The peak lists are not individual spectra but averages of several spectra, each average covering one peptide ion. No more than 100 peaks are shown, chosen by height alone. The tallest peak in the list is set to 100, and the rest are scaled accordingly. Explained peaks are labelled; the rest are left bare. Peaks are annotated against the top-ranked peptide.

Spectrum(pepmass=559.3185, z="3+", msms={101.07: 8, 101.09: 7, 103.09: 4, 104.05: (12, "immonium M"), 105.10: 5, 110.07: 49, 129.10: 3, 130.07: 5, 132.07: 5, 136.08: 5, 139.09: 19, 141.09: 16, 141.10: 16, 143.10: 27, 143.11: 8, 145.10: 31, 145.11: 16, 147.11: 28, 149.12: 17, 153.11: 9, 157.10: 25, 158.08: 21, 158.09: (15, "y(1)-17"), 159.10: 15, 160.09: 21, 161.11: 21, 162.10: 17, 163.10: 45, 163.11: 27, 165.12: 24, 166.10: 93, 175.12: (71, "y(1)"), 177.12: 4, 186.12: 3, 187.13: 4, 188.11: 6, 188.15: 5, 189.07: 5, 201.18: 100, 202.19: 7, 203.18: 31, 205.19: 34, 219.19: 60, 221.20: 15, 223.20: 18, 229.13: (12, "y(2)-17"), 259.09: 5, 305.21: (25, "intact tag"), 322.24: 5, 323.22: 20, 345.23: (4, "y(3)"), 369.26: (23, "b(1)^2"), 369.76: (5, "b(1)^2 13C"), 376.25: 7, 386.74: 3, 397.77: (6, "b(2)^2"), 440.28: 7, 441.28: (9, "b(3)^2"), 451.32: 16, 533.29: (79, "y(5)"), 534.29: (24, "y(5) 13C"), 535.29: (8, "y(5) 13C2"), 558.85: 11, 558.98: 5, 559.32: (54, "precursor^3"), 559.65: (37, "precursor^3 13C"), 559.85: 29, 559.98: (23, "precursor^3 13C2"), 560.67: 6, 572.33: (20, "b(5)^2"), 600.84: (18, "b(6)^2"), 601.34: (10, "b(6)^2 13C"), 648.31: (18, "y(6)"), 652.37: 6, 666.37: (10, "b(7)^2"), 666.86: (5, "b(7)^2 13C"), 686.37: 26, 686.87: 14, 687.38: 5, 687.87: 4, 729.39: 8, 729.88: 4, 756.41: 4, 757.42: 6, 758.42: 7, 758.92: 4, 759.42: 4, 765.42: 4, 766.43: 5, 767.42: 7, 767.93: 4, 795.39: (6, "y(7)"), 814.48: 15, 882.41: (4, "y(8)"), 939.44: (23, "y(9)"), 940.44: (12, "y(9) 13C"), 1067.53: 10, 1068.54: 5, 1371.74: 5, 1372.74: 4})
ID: [+304.2054]-K[+304.2054]GSFN[+0.9840]GMVAR [99%]
Chemical formula: C59[13C]14H122N20[15N]2O20S | Cleavages seen: 8 of 9 | Source protein: Quinone reductase (chrR, P0AGE6) | Location: 16-25 | Residues whose order the peaks leave open: V8-A9

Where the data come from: Source organism: Escherichia coli. Frag. method: HCD.